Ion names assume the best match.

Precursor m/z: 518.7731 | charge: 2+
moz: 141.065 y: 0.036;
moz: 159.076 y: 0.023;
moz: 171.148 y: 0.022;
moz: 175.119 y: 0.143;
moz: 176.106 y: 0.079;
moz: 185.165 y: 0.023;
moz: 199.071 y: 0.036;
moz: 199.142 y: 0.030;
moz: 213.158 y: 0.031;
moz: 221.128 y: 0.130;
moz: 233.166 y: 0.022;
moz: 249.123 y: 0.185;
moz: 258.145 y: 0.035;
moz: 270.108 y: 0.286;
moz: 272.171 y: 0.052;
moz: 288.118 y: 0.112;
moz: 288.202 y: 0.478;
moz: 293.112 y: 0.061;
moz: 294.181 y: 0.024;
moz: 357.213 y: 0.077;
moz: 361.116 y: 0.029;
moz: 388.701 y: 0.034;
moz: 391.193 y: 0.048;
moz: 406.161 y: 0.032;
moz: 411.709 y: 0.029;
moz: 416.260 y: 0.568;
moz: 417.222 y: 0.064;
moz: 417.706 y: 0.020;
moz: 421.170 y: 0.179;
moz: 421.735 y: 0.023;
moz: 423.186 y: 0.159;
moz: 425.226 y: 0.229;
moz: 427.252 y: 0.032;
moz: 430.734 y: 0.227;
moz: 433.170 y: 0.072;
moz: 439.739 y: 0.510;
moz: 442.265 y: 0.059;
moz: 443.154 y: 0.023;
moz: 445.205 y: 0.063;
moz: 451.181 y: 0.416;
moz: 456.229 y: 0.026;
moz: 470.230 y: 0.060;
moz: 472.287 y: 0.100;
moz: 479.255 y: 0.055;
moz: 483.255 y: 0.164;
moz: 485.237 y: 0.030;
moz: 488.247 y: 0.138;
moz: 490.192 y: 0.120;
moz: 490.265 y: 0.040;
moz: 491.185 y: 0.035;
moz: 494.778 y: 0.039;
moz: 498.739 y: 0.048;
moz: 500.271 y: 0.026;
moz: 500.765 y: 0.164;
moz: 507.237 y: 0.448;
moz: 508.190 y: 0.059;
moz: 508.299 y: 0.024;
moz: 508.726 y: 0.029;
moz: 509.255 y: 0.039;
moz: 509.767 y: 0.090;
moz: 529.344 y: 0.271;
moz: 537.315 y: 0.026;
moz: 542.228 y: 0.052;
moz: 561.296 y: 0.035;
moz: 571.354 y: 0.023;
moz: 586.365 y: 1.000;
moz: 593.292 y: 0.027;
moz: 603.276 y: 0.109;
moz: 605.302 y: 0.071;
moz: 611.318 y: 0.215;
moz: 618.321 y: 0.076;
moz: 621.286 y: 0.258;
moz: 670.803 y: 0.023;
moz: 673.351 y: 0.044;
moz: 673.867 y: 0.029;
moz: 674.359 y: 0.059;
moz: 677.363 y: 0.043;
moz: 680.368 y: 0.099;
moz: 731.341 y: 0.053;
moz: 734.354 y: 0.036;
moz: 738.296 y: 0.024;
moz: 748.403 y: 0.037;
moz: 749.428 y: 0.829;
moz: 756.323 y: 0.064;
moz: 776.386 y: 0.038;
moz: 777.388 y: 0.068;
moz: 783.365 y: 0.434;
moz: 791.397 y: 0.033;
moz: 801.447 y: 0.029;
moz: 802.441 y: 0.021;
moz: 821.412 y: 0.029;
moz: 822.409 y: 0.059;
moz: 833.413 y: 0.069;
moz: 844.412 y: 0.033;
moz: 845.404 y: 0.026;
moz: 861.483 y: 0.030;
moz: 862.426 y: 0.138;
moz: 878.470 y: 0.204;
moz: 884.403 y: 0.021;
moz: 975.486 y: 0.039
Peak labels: {"y1 +R": 175.119, "y2 +L": 288.202, "y3 +Q": 416.260, "y4 +L": 529.344, "y5 +G": 586.365, "y6 +Y": 749.428, "y7 +E": 878.470, "y7++": 439.739, "y8++ +S": 483.255, "b2 +AS": 159.076, "b3 +E": 288.118, "b4 +Y": 451.181, "b6 +GL": 621.286, "b8 +QL": 862.426, "y7-H2O++": 430.734, "b2-H2O": 141.065, "b3-H2O": 270.108, "b4-H2O": 433.170, "b5-H2O": 490.192, "b6-H2O": 603.276, "b7-H2O": 731.341, "b8-H2O": 844.412, "b8-NH3": 845.404, "a4": 423.186, "a6": 593.292, "precursor-H2O++": 509.767, "int. EY": 293.112}
What it could be:
1) ASEYGLQLR, probability 99%
PTMs: none
Calculated monoisotopic mass: 1035.5349 Da
Precursor mass error: -3.1 ppm
Matched intensity: 57%
Cleavages seen: 8 of 8
Precursor neutral mass: 1035.532 Da
Residues the ladder does not order: none

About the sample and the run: Protein digestion was performed with trypsin. Fragment spectra were generated by CID and measured on LTQ Orbitrap Velos.